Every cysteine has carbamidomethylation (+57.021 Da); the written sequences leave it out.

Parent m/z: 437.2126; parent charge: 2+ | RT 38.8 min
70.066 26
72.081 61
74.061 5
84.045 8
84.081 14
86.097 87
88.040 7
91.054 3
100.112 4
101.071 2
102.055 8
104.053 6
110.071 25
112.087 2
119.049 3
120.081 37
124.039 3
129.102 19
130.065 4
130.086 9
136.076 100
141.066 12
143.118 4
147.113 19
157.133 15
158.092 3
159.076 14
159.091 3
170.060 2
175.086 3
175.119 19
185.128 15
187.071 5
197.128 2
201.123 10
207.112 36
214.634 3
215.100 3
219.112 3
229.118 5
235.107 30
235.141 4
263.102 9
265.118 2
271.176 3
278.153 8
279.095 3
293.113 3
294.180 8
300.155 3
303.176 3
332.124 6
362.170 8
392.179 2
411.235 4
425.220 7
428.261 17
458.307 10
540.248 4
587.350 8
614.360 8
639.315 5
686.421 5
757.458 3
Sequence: AYVDFMK (0.80)
Observed mass: 872.411 Da
Fragment assignments:
ion	m/z
Imm-V	72.081
Imm-K-NH3	84.081
Imm-D	88.040
Imm-M	104.053
Imm-F	120.081
y1-H2O	129.102
y1-NH3	130.086
Imm-Y	136.076
y1	147.113
a2	207.112
VD internal	215.100
b2	235.107
DF internal	263.102
y2	278.153
VDF internal	362.170
y3	425.220
y4	540.248
y5	639.315

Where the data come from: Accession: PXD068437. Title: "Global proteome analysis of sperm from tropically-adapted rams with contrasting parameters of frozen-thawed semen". This sample is of Ovis aries origin. Sample conditions: strain: hair sheep. Proteolysis: trypsin. Spectra were acquired on Q Exactive Plus.